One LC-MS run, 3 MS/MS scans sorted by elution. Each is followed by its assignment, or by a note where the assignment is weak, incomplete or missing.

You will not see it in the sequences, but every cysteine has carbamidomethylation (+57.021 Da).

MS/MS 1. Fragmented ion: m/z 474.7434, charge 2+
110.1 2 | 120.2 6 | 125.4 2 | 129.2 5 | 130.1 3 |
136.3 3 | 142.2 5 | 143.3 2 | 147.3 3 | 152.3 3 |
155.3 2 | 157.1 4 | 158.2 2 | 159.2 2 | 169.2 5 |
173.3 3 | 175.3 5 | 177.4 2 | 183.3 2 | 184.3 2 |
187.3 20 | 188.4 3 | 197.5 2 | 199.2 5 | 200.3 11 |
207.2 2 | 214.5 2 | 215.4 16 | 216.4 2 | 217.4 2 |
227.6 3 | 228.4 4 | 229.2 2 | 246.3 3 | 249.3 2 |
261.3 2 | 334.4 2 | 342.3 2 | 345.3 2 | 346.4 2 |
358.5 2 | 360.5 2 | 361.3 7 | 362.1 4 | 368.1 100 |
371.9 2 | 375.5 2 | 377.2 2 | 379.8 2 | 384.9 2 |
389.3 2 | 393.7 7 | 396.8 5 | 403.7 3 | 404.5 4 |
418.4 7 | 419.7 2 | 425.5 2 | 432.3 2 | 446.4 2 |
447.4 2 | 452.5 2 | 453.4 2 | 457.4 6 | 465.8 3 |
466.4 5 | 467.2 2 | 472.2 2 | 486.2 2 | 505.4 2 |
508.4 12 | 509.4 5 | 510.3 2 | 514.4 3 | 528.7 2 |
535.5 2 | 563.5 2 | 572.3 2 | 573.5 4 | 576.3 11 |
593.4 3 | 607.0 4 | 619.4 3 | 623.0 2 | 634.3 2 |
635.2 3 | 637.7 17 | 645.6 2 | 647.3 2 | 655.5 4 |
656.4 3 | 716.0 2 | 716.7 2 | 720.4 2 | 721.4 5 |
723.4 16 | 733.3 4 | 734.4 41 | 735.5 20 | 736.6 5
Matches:
#1 LTPEDFAR (0.98)
Chemical formula: C42H65N11O14
Precursor neutral mass: 947.472 Da
Peak labels: 368.1 y6++, 734.4 y6+, 187.3 a2+, 735.5 y6+ isotope, 637.7 y5+, 215.4 b2+, 508.4 y4+, 120.2 imm. F, 175.3 y1+, 509.4 y4+ isotope, 246.3 y2+

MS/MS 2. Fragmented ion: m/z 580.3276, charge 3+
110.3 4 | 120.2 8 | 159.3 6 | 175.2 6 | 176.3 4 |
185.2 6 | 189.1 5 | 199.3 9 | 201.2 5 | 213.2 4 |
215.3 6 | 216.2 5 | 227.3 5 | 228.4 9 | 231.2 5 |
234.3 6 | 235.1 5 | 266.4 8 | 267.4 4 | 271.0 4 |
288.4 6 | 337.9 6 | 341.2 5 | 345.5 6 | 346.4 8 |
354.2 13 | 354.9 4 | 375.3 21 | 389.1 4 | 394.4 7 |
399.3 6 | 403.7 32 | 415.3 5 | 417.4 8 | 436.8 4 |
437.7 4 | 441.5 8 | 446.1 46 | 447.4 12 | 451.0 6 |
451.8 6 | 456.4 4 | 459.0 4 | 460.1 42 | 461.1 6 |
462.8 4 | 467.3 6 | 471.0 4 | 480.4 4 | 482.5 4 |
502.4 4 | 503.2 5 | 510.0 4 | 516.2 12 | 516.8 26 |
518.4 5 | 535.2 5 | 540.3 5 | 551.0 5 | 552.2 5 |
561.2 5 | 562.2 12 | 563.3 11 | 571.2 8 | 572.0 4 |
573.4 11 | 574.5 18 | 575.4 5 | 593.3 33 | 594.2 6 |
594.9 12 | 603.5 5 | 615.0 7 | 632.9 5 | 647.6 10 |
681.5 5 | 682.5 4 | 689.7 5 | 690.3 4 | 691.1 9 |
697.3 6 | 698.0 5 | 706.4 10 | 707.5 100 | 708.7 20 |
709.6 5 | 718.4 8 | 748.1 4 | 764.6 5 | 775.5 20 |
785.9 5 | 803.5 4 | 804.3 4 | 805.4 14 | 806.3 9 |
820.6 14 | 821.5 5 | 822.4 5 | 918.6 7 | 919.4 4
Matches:
#1 KHPEVDVLINFASLR via the M+1 peak (0.90)
Chemical formula: C79H128N22O22
Precursor neutral mass: 1737.961 Da (M+1 peak)
Peak labels: 707.5 y6+, 446.1 y4+, 460.1 b8++, 593.3 y5+, 403.7 b7++, 375.3 y3+, 708.7 y6+ isotope, 820.6 y7+, 805.4 b7+ or y14++, 573.4 b10++ or b5-H2O+, 706.4 b6+, 346.4 b3-NH3+, 266.4 b2+, 120.2 imm. F, 918.6 b8+, 594.2 y5+ isotope, 175.2 y1+, 821.5 y7+ isotope, 919.4 b8+ isotope

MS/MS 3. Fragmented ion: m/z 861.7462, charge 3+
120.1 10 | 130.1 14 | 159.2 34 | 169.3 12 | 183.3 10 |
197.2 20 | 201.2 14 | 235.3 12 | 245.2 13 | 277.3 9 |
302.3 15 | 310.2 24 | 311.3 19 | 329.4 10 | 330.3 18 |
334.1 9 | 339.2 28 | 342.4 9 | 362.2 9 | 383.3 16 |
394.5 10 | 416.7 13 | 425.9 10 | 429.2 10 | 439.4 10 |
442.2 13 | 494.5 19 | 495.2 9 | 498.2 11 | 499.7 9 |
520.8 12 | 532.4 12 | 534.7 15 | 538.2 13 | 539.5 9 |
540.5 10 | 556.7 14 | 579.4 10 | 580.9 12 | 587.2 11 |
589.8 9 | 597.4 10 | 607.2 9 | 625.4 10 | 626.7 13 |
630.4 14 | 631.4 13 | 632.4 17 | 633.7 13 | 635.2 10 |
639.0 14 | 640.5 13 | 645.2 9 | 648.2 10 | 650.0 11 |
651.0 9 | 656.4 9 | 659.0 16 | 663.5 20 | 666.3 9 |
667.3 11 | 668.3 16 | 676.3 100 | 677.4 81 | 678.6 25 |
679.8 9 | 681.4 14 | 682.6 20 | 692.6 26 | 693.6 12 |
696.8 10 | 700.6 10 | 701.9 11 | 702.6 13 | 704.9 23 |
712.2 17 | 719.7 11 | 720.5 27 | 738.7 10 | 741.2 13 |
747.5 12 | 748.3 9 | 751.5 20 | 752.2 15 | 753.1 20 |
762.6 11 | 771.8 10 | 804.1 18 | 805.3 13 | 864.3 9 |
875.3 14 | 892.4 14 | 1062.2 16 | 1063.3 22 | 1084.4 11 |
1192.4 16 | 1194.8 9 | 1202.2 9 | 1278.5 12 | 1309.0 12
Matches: unidentified
Precursor neutral mass: 2582.217 Da

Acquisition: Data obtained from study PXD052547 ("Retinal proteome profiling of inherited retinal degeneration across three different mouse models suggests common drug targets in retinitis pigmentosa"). The sample was prepared from Mus musculus. Protease for the digest: trypsin. MS instrument: Orbitrap Fusion Lumos | fragmentation: HCD. Low-resolution MS/MS; allow 0.5 m/z on fragment masses.